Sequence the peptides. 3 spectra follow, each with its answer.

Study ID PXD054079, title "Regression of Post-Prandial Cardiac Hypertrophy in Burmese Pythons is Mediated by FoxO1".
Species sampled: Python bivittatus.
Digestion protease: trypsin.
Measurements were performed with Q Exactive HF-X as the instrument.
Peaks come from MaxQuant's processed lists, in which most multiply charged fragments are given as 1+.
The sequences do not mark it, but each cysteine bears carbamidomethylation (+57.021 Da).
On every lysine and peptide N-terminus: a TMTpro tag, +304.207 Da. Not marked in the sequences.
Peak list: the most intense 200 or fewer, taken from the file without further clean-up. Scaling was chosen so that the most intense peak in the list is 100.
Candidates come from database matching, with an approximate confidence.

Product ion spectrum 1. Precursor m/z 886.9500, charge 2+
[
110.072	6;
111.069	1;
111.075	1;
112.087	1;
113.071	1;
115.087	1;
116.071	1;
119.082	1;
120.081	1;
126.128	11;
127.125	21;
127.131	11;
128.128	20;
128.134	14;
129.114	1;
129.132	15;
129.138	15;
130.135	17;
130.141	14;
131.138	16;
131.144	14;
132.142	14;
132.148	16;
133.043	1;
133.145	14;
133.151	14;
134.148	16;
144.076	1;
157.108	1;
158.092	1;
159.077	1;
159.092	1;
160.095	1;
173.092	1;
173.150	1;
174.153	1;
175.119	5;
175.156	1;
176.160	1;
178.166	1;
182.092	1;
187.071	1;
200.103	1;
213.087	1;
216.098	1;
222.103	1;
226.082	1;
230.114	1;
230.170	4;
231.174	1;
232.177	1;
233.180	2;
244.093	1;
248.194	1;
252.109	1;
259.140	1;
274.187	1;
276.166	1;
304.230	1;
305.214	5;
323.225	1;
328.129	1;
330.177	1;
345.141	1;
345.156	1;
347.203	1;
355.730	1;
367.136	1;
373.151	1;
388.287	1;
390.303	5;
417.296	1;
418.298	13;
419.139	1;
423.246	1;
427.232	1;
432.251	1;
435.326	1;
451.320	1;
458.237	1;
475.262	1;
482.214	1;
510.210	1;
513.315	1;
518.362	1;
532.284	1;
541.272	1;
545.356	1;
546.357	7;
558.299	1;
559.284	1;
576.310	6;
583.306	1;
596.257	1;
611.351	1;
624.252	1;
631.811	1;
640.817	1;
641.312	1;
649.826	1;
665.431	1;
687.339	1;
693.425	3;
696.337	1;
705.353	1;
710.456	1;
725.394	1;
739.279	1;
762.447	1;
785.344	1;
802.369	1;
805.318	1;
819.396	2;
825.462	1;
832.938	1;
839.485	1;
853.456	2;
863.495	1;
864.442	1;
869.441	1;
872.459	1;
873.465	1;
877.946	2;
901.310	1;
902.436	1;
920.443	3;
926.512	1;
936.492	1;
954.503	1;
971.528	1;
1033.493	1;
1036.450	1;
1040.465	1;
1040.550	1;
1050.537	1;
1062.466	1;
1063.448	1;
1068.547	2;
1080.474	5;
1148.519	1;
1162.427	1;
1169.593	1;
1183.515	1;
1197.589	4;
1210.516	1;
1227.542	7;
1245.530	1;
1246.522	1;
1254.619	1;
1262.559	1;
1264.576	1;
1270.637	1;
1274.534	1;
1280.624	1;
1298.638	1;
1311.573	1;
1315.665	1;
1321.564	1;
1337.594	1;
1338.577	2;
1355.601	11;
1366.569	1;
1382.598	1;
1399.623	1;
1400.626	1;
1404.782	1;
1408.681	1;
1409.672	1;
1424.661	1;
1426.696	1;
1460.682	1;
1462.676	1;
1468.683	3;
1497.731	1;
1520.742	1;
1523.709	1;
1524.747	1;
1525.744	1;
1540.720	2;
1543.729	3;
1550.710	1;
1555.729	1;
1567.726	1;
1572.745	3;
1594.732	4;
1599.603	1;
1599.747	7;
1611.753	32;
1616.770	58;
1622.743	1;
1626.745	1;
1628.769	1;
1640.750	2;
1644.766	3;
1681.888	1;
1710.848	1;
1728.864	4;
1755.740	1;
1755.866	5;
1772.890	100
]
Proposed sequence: LQFCTNETQATR [near certain]
Chemical formula: C68[13C]7H122N20[15N]2O25S; Explained intensity: 71%; Bond coverage: 11 of 11; Protein's organism: Python bivittatus
Annotation:
Imm-R-NH3	112.09
Imm-F	120.08
tag reporter	126.13
tag reporter	127.13
tag reporter	127.13
tag reporter	128.13
tag reporter	128.13
Imm-R	129.11
tag reporter	129.13
tag reporter	129.14
tag reporter	130.14
tag reporter	130.14
tag reporter	131.14
tag reporter	131.14
tag reporter	132.14
tag reporter	132.15
Imm-C(cam)	133.04
tag reporter	133.15
tag reporter	133.15
tag reporter	134.15
y1-H2O	157.11
y1-NH3	158.09
y1	175.12
y2-NH3	259.14
y2	276.17
intact tag	305.21
y3-NH3	330.18
internal TNE	345.14
y3	347.20
a1	390.30
b1	418.30
y4-NH3	458.24
y4	475.26
a2	518.36
b2	546.36
y5-H2O	558.30
y5-NH3	559.28
y5	576.31
a3	665.43
y6-H2O	687.34
b3	693.43
y6	705.35
y7-NH3	802.37
y7	819.40
a4	825.46
b4	853.46
p-H2O^2	877.95
y8-H2O	902.44
y8	920.44
a5	926.51
b5-H2O	936.49
b5	954.50
a6	1040.55
b6-H2O	1050.54
y9-H2O	1062.47
y9-NH3	1063.45
b6	1068.55
y9	1080.47
a7	1169.59
b7	1197.59
y10-NH3	1210.52
y10	1227.54
a8	1270.64
b8-H2O	1280.62
b8	1298.64
y11-H2O	1337.59
y11-NH3	1338.58
y11	1355.60
b9-H2O	1408.68
b9-NH3	1409.67
b9	1426.70
b10	1497.73
p	1772.89

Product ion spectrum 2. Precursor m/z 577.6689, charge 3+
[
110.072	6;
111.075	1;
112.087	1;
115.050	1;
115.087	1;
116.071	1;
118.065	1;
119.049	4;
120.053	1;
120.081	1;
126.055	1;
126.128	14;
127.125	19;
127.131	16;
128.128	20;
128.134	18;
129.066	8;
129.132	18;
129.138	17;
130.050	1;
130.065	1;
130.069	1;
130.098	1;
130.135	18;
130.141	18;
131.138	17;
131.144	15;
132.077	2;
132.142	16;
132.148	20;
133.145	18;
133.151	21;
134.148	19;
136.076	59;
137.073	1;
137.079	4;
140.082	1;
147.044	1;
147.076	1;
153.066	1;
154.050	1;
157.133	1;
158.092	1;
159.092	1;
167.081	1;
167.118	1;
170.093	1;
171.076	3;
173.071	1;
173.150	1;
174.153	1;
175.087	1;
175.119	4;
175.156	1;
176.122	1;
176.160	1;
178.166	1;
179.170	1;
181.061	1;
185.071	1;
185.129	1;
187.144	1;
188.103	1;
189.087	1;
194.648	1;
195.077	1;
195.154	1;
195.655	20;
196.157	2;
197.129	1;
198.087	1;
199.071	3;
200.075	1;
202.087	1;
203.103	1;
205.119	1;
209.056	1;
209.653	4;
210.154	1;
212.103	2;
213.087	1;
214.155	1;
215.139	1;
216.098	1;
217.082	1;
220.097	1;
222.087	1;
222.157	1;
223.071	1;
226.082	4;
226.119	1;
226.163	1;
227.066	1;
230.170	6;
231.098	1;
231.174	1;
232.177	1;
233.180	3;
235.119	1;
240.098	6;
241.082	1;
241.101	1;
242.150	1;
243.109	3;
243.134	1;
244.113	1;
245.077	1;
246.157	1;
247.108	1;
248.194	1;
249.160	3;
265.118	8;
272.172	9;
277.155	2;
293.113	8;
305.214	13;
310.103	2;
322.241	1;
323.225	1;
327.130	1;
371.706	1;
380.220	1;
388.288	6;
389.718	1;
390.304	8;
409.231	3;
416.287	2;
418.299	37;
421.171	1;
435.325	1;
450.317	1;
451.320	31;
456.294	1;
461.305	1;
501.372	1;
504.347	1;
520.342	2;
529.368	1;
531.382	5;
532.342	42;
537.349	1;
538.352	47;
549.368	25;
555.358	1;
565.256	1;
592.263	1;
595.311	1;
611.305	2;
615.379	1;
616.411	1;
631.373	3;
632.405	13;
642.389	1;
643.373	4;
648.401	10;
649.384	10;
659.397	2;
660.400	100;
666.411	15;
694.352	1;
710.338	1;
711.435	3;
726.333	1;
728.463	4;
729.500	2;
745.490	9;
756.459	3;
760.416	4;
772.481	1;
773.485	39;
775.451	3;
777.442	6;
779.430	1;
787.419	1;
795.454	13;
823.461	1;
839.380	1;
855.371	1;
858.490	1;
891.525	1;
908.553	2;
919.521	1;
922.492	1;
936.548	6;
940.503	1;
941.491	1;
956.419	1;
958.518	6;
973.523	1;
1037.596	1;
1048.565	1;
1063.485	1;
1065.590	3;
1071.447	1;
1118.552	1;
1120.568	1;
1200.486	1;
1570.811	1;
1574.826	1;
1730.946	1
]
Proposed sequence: INQLYEQSK [near certain]
Chemical formula: C65[13C]14H129N15[15N]4O23; Explained intensity: 79%; Bond coverage: 8 of 8; Protein's organism: Python bivittatus
Annotation:
tag reporter	126.13
tag reporter	127.13
tag reporter	127.13
tag reporter	128.13
tag reporter	128.13
tag reporter	129.13
tag reporter	129.14
tag reporter	130.14
tag reporter	130.14
tag reporter	131.14
tag reporter	131.14
tag reporter	132.14
tag reporter	132.15
tag reporter	133.15
tag reporter	133.15
tag reporter	134.15
Imm-Y	136.08
Imm-Y 13C	137.08
internal QS-CO	188.10
internal QS-H2O	198.09
internal QL-CO	214.16
internal QS	216.10
y1^2	226.16
internal QL	242.15
internal NQ	243.11
internal NQ 13C	244.11
internal LY-CO	249.16
internal YE-CO	265.12
internal LY	277.16
internal YE	293.11
intact tag	305.21
y4-NH3^2	389.72
a1	390.30
b1	418.30
internal YEQ	421.17
y1	451.32
a2	504.35
y2-H2O	520.34
b2	532.34
y2	538.35
a3	632.41
b3-H2O	642.39
b3-NH3	643.37
y3-H2O	648.40
y3-NH3	649.38
b3	660.40
y3	666.41
a4	745.49
b4-NH3	756.46
b4	773.49
y4-H2O	777.44
y4	795.45
a5	908.55
b5-NH3	919.52
b5	936.55
y5-H2O	940.50
y5-NH3	941.49
y5	958.52
a6	1037.60
b6-NH3	1048.57
b6	1065.59

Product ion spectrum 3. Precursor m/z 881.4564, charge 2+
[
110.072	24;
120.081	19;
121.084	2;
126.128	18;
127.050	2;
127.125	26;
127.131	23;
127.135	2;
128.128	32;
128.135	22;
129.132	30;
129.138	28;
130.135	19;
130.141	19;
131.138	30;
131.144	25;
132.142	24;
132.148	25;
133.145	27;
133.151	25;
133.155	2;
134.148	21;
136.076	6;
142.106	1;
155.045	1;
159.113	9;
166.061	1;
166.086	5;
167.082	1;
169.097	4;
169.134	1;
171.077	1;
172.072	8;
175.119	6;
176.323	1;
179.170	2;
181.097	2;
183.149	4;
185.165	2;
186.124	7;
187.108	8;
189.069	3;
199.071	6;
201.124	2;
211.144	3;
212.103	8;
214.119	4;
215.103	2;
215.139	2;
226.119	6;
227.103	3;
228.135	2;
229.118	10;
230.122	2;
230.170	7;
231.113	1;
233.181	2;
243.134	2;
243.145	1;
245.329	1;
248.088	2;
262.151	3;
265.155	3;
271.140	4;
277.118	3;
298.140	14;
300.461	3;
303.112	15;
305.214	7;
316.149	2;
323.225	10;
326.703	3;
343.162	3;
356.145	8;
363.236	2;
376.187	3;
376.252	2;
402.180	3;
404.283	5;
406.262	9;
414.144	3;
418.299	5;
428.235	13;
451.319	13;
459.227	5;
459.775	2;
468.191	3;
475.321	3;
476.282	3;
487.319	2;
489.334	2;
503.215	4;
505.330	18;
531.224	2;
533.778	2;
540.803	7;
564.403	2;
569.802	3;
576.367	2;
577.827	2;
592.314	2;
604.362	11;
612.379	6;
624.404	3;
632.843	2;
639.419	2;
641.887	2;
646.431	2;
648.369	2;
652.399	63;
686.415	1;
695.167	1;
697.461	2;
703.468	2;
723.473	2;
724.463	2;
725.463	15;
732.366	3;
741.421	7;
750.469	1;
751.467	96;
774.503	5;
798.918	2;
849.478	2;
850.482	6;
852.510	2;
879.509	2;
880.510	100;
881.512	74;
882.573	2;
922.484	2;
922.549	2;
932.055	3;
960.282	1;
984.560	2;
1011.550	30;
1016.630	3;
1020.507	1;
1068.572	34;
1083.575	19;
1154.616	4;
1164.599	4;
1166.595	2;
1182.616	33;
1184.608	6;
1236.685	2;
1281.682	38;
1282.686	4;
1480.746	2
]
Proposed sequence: TVFVEMGNVESVF [near certain]
Chemical formula: C74[13C]7H125N15[15N]2O24S; Explained intensity: 63%; Bond coverage: 10 of 12; Protein's organism: Python bivittatus
Annotation:
Imm-F	120.08
Imm-F 13C	121.08
tag reporter	126.13
tag reporter	127.13
tag reporter	127.13
tag reporter	127.14
tag reporter	128.13
tag reporter	128.14
tag reporter	129.13
tag reporter	129.14
tag reporter	130.14
tag reporter	130.14
tag reporter	131.14
tag reporter	131.14
tag reporter	132.14
tag reporter	132.15
tag reporter	133.15
tag reporter	133.15
tag reporter	133.16
tag reporter	134.15
internal SV-CO	159.11
y1	166.09
internal SV-H2O	169.10
internal GN	172.07
internal NV-CO	186.12
internal SV	187.11
internal MG	189.07
internal VE-CO	201.12
internal NV	214.12
internal VE	229.12
internal VE 13C	230.12
y2	265.16
internal GNV	271.14
internal VES-H2O	298.14
internal MGN	303.11
intact tag	305.21
internal VES	316.15
internal NVE	343.16
internal FVE	376.19
internal MGNV	402.18
b1	406.26
b2-H2O	487.32
b2	505.33
a3	624.40
b3	652.40
a4	723.47
b4	751.47
b6	1011.55
b7	1068.57
a8	1154.62
b8-H2O	1164.60
b8	1182.62
b9	1281.68
b9 13C	1282.69